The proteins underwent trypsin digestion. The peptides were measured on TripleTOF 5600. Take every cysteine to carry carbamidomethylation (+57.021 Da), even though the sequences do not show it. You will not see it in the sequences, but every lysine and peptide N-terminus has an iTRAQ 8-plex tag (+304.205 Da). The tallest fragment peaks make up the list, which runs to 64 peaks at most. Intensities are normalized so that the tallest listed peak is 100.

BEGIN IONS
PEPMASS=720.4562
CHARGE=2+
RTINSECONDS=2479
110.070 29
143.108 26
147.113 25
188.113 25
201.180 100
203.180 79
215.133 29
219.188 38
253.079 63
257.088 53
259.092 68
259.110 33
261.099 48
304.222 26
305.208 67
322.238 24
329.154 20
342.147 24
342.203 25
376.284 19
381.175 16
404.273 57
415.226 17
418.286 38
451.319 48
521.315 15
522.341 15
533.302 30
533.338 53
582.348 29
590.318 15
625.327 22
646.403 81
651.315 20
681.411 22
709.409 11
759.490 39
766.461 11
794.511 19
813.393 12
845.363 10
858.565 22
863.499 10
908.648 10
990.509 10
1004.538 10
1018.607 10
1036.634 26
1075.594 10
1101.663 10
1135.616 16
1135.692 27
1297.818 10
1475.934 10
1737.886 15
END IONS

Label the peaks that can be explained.
451.319 = y1 +K | 582.348 = y2 +M | 794.511 = y4 +LV | 1036.634 = y6 +EL | 404.273 = b1 +V | 646.403 = b3 +EL | 759.490 = b4 +L | 858.565 = b5 +V | 1018.607 = y6-H2O | 376.284 = a1

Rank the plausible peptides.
{"VELLVMK": 0.95}

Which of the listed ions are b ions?
b1, b3, b4 and b5.